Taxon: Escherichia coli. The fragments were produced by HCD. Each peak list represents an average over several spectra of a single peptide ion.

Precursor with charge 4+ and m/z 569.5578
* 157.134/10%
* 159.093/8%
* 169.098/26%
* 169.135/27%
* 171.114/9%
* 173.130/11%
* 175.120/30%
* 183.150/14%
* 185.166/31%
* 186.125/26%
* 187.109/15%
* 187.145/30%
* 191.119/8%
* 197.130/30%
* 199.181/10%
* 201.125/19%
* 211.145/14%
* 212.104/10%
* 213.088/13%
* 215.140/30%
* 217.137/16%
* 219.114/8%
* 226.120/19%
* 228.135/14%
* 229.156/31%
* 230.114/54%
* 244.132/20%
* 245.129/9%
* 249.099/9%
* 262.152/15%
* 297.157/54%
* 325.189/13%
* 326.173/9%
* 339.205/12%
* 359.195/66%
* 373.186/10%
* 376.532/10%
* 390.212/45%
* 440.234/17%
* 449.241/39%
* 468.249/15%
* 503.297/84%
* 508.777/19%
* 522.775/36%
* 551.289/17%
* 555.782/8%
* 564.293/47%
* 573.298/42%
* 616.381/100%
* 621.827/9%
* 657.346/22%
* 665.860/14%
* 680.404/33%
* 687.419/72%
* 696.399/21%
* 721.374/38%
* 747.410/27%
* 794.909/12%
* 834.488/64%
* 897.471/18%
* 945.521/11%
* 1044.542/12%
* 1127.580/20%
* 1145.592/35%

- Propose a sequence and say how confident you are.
  VRHFGVSNFTPAQFALLQSR
ID confidence: almost certain

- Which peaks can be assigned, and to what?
  y5 (616.381), y4 (503.297), y6 (687.419), y7 (834.488), int(PAQ) (297.157), b10-H2O 2+ (564.293), y3 (390.212), b10 2+ (573.298), b8 2+ (449.241), b13 2+ (721.374), b9 2+ (522.775), b10 (1145.592), y1 (175.120), int(PA) (169.098), b12 2+ (657.346), b6 (696.399), int(GVS) (244.132), b10-H2O (1127.580), y9-NH3 2+ (508.777), int(GVS-H2O) (226.120), b8 (897.471), b8-H2O 2+ (440.234), int(VS) (187.109), y2 (262.152), b14 2+ (794.909), b9 (1044.542), y8-NH3 (945.521), y3-NH3 (373.186), b11 2+ (621.827), y2-NH3 (245.129), int(FA) (219.114), int(FA-CO) (191.119)

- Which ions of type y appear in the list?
  y1, y2, y3, y4, y5, y6 and y7.

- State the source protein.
  Oxidoreductase YdhF (ydhF, P76187), residues 152 to 171.

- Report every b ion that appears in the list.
  b6, b8, b9, b10, b11, b12, b13 and b14.